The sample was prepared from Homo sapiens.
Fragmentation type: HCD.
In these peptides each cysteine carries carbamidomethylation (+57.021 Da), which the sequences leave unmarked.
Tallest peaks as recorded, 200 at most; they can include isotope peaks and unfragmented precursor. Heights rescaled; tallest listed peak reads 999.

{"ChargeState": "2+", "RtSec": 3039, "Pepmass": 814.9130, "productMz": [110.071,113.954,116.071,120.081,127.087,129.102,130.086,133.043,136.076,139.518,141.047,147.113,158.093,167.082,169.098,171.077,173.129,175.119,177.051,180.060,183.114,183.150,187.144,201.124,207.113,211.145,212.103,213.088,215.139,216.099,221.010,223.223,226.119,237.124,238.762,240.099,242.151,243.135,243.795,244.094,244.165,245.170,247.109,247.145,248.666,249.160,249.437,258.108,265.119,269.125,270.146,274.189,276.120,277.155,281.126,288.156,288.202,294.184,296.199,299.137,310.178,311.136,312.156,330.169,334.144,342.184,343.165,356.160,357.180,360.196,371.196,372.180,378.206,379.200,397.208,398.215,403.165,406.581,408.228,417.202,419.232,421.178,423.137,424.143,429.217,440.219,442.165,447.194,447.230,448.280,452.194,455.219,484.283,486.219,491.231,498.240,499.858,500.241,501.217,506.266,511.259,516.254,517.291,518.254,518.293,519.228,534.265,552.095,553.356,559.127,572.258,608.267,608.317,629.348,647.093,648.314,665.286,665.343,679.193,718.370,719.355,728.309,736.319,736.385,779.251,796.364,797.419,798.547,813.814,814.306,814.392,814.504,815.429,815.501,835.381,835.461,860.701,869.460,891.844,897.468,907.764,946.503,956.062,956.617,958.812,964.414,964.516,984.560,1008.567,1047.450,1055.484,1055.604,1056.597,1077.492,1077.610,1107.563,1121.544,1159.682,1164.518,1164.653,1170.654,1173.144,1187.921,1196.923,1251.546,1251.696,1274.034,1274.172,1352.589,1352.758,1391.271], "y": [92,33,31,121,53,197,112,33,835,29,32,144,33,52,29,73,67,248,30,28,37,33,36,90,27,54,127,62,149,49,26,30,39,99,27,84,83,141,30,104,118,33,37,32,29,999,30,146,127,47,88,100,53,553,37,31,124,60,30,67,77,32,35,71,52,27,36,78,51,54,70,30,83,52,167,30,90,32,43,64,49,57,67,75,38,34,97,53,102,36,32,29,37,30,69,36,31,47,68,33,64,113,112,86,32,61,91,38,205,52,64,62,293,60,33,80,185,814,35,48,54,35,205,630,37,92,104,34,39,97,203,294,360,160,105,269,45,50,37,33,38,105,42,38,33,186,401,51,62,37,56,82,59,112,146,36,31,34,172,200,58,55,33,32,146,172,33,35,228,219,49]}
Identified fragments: y1 +K (147.113), y2 +Y (310.178), y3 +S (397.208), y4 +N (511.259), y5 +P (608.317), b2 +IY (277.155), b3 +T (378.206), b6 +SSI (665.343), b9 +EVA (964.516), y1-H2O (129.102), y1-NH3 (130.086), y3-H2O (379.200), y6-NH3 (648.314), b3-H2O (360.196), b4-H2O (447.230), b5-H2O (534.265), b9-H2O (946.503), a2 (249.160), AGP internal (226.119), TSS-H2O internal (258.108), GPN internal (269.125), SSI-H2O internal (270.146), TSS internal (276.120), PNS-H2O internal (281.126), SSI internal (288.156), PNS internal (299.137), SIE-H2O internal (312.156), SIE internal (330.169), GPNS internal (356.160), EVAG internal (357.180), SSIE internal (417.202), imm Y (136.076), y3 isotope (398.215)
Possible sequences:
  IYTSSIEVAGPNSYK (99%)
PTMs: none
Calculated mass: 1627.8094 Da
Error: +1.3 ppm
Share of listed intensity explained: 36%
Bonds covered: 9 of 14
Measured neutral mass: 1627.811 Da
Order taken from the database: I1-Y2, S4-I6, E7-A9